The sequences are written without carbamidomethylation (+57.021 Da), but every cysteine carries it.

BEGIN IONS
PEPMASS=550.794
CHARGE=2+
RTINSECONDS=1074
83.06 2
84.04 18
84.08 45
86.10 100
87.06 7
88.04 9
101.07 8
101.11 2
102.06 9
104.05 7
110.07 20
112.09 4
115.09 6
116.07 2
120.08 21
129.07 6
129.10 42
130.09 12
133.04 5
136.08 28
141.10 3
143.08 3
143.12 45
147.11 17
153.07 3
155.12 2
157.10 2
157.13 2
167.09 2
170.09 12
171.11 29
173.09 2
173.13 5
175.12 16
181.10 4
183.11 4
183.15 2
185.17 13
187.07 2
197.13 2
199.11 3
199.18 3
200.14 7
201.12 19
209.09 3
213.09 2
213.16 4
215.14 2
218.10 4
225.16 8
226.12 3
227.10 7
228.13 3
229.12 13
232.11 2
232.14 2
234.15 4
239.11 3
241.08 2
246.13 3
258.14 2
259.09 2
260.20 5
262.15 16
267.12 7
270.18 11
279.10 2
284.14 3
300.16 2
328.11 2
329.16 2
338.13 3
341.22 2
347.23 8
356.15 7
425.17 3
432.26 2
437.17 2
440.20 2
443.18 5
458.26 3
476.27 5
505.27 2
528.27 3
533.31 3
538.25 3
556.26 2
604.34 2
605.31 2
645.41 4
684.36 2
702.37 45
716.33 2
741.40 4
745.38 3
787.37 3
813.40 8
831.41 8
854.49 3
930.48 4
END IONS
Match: GLVEPEESLK, very strong, 99%
Mods: none
Molecular formula: C48H81N11O18
Monoisotopic mass: 1099.5761 Da
Bond coverage: 8 of 9
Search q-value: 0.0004
Protein match: Uncharacterized protein (PF3D7_1323600, Q8IE81)
Taxon: Plasmodium falciparum
Interpreted peaks: 86.10 = Imm-L/I, 84.08 = Imm-K-NH3, 702.37 = y6, 143.12 = a2, 129.10 = y1-H2O, 171.11 = b2, 84.04 = Imm-E-H2O, 147.11 = y1, 130.09 = y1-NH3, 270.18 = b3, 102.06 = Imm-E, 831.41 = y7, 347.23 = y3, 813.40 = y7-H2O, 356.15 = internal EPE, 476.27 = y4, 260.20 = y2, 443.18 = internal PEES, 930.48 = y8, 458.26 = y4-H2O, 338.13 = internal EPE-H2O, 605.31 = y5, 556.26 = internal PEESL, 684.36 = y6-H2O, 101.11 = Imm-K
Apparently also in the isolation window: NMGTYDIIHVKDSR, charge 3, m/z 550.28; its peaks: 175.12 = y1, 262.15 = y2, 505.27 = y4, 604.34 = y5, 741.40 = y6, 854.49 = y7

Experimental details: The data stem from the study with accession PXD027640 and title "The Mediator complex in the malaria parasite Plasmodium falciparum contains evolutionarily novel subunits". Sampled organism(s): Plasmodium falciparum 3D7. Recorded for this sample: strain: 3D7; genotype: PfMed31 HA-tagged; treatment: bait: PfMed31-HA. Cleavage enzyme: trypsin. These spectra were measured on Q Exactive.